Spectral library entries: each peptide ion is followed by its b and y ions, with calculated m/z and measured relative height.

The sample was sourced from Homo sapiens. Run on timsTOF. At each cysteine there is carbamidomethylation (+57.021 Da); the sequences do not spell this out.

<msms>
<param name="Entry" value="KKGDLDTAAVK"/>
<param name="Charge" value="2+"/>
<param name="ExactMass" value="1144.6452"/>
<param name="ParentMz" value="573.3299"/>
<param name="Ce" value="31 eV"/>
<masses>314.219 317.218 388.255 489.303 657.357 717.414 758.404 829.441 832.441 889.463 900.479 999.547 1017.557</masses>
<heights>521 318 323 422 807 385 245 438 401 344 432 474 1000</heights>
<label>"b3" "y3" "y4" "y5" "b6" "y7" "b7" "b8" "y8" "y9" "b9" "b10" "y10"</label>
</msms>

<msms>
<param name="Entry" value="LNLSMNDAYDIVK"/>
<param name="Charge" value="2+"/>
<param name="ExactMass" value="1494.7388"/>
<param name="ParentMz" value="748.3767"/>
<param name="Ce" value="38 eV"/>
<masses>228.134 246.181 341.218 359.265 428.250 474.292 637.356 673.334 708.393 788.361 823.420 937.463 1068.503 1137.488 1155.535 1250.572 1268.619 1382.662</masses>
<heights>789 293 793 385 413 372 367 202 1000 248 188 376 330 211 486 257 170 197</heights>
<label>"b2" "y2" "b3" "y3" "b4" "y4" "y5" "b6" "y6" "b7" "y7" "y8" "y9" "b10" "y10" "b11" "y11" "y12"</label>
</msms>

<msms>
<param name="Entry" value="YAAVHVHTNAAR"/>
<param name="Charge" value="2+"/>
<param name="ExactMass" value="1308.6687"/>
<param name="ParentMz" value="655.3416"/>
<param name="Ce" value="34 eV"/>
<masses>235.108 306.145 431.236 532.284 542.272 641.341 669.343 768.411 778.399 879.447 905.470 1004.538 1064.527 1075.576 1135.564 1146.613</masses>
<heights>504 441 270 473 762 793 1000 582 359 422 719 176 113 227 172 250</heights>
<label>"b2" "b3" "y4" "y5" "b5" "b6" "y6" "y7" "b7" "b8" "y8" "y9" "b10" "y10" "b11" "y11"</label>
</msms>

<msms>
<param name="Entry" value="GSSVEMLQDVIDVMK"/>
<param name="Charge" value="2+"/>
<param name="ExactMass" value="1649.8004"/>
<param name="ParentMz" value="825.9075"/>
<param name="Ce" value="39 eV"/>
<masses>331.161 377.222 460.204 492.249 591.244 605.333 704.328 704.401 819.428 832.387 947.487 1046.482 1060.571 1159.566 1191.611 1274.593 1320.654 1419.722 1504.702 1506.754</masses>
<heights>746 667 730 1000 532 476 802 817 913 310 857 635 810 548 286 230 913 317 746 857</heights>
<label>"b4" "y3" "b5" "y4" "b6" "y5" "b7" "y6" "y7" "b8" "y8" "b10" "y9" "b11" "y10" "b12" "y11" "y12" "b14" "y13"</label>
</msms>

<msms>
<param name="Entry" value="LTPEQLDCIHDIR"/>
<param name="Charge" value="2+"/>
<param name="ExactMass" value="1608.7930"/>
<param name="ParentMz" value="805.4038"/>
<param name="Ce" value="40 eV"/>
<masses>288.203 403.230 441.234 540.289 569.293 653.373 813.404 928.431 957.435 1041.515 1169.573 1298.616 1322.604 1395.669 1435.689</masses>
<heights>1000 393 277 919 254 152 330 768 393 335 379 371 362 353 241</heights>
<label>"y2" "y3" "b4" "y4" "b5" "y5" "y6" "y7" "b8" "y8" "y9" "y10" "b11" "y11" "b12"</label>
</msms>

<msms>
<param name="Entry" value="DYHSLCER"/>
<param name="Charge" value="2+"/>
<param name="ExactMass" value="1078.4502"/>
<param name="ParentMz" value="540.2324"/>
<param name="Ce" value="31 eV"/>
<masses>416.156 464.192 503.188 577.276 616.273 664.308 801.367 905.346 964.431</masses>
<heights>873 385 300 992 273 1000 315 123 385</heights>
<label>"b3" "y3" "b4" "y4" "b5" "y5" "y6" "b7" "y7"</label>
</msms>

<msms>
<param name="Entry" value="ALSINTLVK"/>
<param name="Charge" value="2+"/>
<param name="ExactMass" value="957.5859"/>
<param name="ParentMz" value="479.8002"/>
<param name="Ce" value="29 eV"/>
<masses>359.265 460.313 574.356 687.440 774.472 887.556</masses>
<heights>327 194 154 240 1000 131</heights>
<label>"y3" "y4" "y5" "y6" "y7" "y8"</label>
</msms>

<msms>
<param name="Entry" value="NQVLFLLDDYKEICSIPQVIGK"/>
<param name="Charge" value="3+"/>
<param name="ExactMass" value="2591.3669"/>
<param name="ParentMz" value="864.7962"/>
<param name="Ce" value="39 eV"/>
<masses>243.109 317.218 342.177 416.287 455.261 602.330 641.398 675.359 686.387 715.414 739.880 754.482 796.422 825.432 828.498 841.514 876.437 882.945 939.487 943.525 996.030 1001.545 1058.552 1069.564 1114.629 1126.106 1175.640 1221.615 1223.638 1243.672 1371.766 1591.837</masses>
<heights>715 226 238 141 365 380 1000 173 326 762 209 163 182 187 238 377 328 538 336 95 243 302 85 268 258 667 214 173 100 102 112 134</heights>
<label>"b2" "y3" "b3" "y4" "b4" "b5" "y6" "b11++" "y12++" "b6" "b12++" "y7" "b13++" "y14++" "b7" "y8" "b14++" "y15++" "y16++" "b8" "y17++" "y9" "b9" "y18++" "y10" "y19++" "y20++" "b10" "b21++" "y11" "y12" "b13"</label>
</msms>

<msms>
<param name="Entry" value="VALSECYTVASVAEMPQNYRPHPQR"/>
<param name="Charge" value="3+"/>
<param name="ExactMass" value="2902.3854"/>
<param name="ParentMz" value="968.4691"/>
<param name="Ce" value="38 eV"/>
<masses>284.197 634.342 660.302 823.365 940.963 1023.482 1041.021 1094.519 1122.553 1202.568 1267.089 1310.605</masses>
<heights>440 449 495 349 1000 917 688 422 339 670 349 771</heights>
<label>"b3" "y5" "b6" "b7" "y16++" "b9" "y18++" "b10" "y19++" "y20++" "y21++" "y22++"</label>
</msms>

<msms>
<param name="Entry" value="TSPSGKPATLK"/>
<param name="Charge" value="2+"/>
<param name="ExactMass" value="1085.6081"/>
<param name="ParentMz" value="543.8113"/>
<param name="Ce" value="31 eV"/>
<masses>260.197 361.245 373.172 432.282 529.334 558.288 657.429 714.451 726.378 801.483 827.426 898.536 940.510 985.568</masses>
<heights>233 233 153 240 750 378 148 877 368 905 118 1000 90 118</heights>
<label>"y2" "y3" "b4" "y4" "y5" "b6" "y6" "y7" "b8" "y8" "b9" "y9" "b10" "y10"</label>
</msms>

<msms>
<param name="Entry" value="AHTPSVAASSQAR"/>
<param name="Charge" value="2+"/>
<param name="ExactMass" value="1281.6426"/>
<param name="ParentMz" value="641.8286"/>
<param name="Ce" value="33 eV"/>
<masses>310.151 494.236 548.279 619.316 690.353 789.421 876.453 973.506 1074.554</masses>
<heights>275 89 177 108 207 133 184 1000 186</heights>
<label>"b3" "b5" "y5" "y6" "y7" "y8" "y9" "y10" "y11"</label>
</msms>

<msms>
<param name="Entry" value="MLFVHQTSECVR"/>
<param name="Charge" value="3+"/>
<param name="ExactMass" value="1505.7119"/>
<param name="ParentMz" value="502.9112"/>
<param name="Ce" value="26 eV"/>
<masses>558.267 631.801 688.343 751.340 756.386 1115.526 1262.595</masses>
<heights>794 446 1000 343 640 211 217</heights>
<label>"y9++" "y10++" "y11++" "y6" "b6" "y9" "y10"</label>
</msms>